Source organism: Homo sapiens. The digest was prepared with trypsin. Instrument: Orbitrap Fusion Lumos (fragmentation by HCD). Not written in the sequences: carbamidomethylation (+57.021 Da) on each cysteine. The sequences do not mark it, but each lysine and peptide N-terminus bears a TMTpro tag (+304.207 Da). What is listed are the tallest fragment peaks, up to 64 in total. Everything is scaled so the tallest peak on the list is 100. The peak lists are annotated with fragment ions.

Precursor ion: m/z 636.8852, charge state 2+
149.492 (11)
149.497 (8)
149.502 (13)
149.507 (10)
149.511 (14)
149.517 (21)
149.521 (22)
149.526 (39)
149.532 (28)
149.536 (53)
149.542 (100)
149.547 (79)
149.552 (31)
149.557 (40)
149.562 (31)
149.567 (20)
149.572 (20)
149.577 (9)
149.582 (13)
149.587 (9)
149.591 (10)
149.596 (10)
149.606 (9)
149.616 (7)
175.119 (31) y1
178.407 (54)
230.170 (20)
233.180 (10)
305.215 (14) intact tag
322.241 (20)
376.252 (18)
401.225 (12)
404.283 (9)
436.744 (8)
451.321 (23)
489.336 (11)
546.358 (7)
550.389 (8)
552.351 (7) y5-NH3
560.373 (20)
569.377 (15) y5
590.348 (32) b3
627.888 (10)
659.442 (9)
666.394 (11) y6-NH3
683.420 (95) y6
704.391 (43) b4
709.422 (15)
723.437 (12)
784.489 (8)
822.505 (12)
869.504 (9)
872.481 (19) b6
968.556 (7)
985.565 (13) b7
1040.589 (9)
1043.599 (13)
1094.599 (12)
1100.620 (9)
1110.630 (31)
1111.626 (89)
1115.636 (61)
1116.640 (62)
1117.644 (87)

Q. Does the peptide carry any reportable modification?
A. No, nothing to report.

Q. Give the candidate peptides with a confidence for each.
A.
#1 GLDNPALLR | 99%

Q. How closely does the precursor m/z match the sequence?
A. Taking 636.8834 as the calculated m/z, the error equals +2.8 ppm.